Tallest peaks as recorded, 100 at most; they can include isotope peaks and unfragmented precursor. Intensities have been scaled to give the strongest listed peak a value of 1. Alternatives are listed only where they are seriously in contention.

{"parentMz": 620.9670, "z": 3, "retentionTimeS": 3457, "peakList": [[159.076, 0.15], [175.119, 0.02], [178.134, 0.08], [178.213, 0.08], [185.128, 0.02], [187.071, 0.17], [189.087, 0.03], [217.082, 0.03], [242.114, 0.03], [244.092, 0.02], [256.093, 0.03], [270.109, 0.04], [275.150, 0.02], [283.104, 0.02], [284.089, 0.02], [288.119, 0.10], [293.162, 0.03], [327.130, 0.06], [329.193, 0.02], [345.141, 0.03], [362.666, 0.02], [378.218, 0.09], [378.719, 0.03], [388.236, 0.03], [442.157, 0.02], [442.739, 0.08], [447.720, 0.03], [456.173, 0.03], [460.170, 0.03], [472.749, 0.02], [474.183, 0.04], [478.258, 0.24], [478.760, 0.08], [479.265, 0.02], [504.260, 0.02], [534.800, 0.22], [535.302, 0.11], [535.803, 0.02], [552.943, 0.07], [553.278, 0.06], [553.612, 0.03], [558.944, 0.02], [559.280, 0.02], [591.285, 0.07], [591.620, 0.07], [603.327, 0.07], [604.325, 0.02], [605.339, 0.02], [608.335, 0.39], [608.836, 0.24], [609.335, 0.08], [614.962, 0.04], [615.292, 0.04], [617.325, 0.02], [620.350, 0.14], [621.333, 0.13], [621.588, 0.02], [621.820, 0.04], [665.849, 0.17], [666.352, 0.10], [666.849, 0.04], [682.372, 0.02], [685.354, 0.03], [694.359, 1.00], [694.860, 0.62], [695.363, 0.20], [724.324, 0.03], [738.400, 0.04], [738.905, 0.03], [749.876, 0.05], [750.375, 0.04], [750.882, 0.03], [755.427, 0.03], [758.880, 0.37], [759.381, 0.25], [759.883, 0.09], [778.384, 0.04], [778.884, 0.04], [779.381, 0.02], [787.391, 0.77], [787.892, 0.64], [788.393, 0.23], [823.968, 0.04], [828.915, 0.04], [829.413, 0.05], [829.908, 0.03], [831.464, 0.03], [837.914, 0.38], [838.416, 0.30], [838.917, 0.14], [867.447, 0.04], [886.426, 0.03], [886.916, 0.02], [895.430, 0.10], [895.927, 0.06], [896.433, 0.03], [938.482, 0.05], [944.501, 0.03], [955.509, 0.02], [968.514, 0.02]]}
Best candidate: ADTGEGDFLAEGGGVRGPR (confident)
Mods: none | Monoisotopic mass: 1859.8762 Da | Cleavages seen: 13 of 18 | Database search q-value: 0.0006 | Source protein: Fibrinogen alpha chain (FGA, F6UZ60) | Position in protein: 47-65 | Species: Macaca mulatta | Residues whose order the peaks leave open: G12-R16, G17-P18
Peak labels:
175.119,y1 +R
329.193,y3 +GP
755.427,y8
378.218,y8^2
442.739,y9^2 +E
955.509,y10 +A
478.258,y10^2
534.800,y11^2 +L
608.335,y12^2 +F
665.849,y13^2 +D
694.359,y14^2 +G
758.880,y15^2 +E
787.391,y16^2 +G
837.914,y17^2 +T
558.944,y17^3
895.430,y18^2 +D
187.071,b2 +AD
288.119,b3 +T
345.141,b4 +G
474.183,b5 +E
738.400,y8-NH3
867.447,y9-NH3
938.482,y10-NH3
685.354,y14-H2O^2
749.876,y15-H2O^2
778.384,y16-H2O^2
778.884,y16-NH3^2
828.915,y17-H2O^2
886.426,y18-H2O^2
886.916,y18-NH3^2
270.109,b3-H2O
327.130,b4-H2O
456.173,b5-H2O
159.076,a2
614.962,parent-H2O^3
185.128,int(LA)
189.087,int(DT-CO)
217.082,int(DT)
244.092,int(GEG)
378.719,y8^2 isotope
478.760,y10^2 isotope
479.265,y10^2 2nd isotope
535.302,y11^2 isotope
535.803,y11^2 2nd isotope
559.280,y17^3 isotope
608.836,y12^2 isotope
609.335,y12^2 2nd isotope
615.292,parent-H2O^3 isotope
666.352,y13^2 isotope
666.849,y13^2 2nd isotope
694.860,y14^2 isotope
695.363,y14^2 2nd isotope
750.375,y15-H2O^2 isotope
750.882,y15-H2O^2 2nd isotope
759.381,y15^2 isotope
759.883,y15^2 2nd isotope
779.381,y16-NH3^2 isotope
787.892,y16^2 isotope
788.393,y16^2 2nd isotope
829.413,y17-H2O^2 isotope
829.908,y17-H2O^2 2nd isotope
838.416,y17^2 isotope
838.917,y17^2 2nd isotope
895.927,y18^2 isotope
896.433,y18^2 2nd isotope

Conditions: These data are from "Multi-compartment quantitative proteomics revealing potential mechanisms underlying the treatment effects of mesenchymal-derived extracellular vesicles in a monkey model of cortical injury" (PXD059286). The sample derives from Macaca mulatta. Sample details: material: depleted plasma; health: cortical injury of primary motor cortex; time: 14 days after injury (before second infusion). Enzyme used for proteolysis: trypsin. Fragmentation: HCD; instrument: Orbitrap Fusion Lumos.